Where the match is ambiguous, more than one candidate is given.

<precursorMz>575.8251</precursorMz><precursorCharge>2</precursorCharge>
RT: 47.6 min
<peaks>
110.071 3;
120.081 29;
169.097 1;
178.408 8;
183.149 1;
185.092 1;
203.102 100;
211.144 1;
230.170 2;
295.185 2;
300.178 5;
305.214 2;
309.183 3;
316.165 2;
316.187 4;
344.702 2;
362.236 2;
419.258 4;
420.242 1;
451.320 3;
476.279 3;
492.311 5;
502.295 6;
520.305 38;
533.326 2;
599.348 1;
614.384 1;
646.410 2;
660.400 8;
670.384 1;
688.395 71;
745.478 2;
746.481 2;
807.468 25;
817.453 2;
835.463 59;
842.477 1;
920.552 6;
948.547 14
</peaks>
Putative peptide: [+304.2071]-GGTPAFLPS (confidence 99%)
Modified residues: a TMTpro tag on the N-terminus
Formula: C47[13C]7H84N10[15N]2O15
Precursor mass error: +0.2 ppm
Cleavages seen: 6 of 8
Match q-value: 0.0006
Species: Homo sapiens
Neutral mass: 1149.636 Da
Peptide ends: one end was not made by the enzyme
Matched peaks: 120.081 -> imm F, 169.097 -> internal PA, 183.149 -> internal LP-CO, 185.092 -> y2-H2O+, 203.102 -> y2+, 211.144 -> internal LP, 305.214 -> tag ion, 316.165 -> internal PAF, 316.187 -> y3+, 362.236 -> b1+, 419.258 -> b2+, 492.311 -> a3+, 502.295 -> b3-H2O+, 520.305 -> b3+, 599.348 -> b4-H2O+, 660.400 -> a5+, 670.384 -> b5-H2O+, 688.395 -> b5+, 807.468 -> a6+, 817.453 -> b6-H2O+, 835.463 -> b6+, 920.552 -> a7+, 948.547 -> b7+

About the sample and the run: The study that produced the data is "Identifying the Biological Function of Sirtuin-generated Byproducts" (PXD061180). In terms of species, the sample is from Homo sapiens. Conditions of this sample: strain: HCT116; material: cell lysate; extract: soluble fraction after 48-58 °C heat gradient; multiplexed treatments: water control, O-acetyl-ADP-ribose, ADP-ribose, nicotinamide, NAD, AMP (1 mM each). Digestion enzyme: trypsin. Fragmentation was carried out by HCD, with Orbitrap Fusion Lumos as the instrument.